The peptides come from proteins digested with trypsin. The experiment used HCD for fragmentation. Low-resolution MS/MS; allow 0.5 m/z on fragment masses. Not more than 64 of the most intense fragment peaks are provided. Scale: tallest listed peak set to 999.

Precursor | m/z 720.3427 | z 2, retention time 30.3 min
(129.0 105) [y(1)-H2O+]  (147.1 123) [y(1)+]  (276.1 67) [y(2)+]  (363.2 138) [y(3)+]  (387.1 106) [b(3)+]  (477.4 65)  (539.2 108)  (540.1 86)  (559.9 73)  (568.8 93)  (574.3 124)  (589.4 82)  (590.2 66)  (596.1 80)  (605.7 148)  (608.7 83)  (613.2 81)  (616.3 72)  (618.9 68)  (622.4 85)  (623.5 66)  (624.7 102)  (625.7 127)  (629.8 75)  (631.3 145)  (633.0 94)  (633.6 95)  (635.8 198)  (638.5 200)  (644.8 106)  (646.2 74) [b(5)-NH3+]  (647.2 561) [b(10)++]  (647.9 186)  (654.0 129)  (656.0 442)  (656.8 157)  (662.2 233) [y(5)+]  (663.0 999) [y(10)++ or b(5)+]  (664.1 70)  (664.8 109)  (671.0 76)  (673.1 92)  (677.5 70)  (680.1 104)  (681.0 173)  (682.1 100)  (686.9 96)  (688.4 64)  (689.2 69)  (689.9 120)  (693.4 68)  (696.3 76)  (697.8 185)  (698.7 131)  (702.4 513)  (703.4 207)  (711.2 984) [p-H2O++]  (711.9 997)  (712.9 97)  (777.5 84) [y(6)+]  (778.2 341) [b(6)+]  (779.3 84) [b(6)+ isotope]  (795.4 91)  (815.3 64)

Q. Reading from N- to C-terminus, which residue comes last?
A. It is lysine (K).

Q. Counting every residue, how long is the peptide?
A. It contains 11 residues.

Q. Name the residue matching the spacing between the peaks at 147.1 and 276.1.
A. The gap equals 129.0 and corresponds to glutamate (E), which has a residue mass of 129.0.

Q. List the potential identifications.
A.
- DRDYLDK[Carbamidomethyl]NSEK: 0.90

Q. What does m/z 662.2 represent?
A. The signal at m/z 662.2 corresponds to y(5)+, namely the last 5 residues (KNSEK), charge 1+.

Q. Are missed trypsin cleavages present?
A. 1, namely after R2.

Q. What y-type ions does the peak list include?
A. y1, y2, y3, y5 and y6.

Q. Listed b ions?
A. b3, b6 and b10.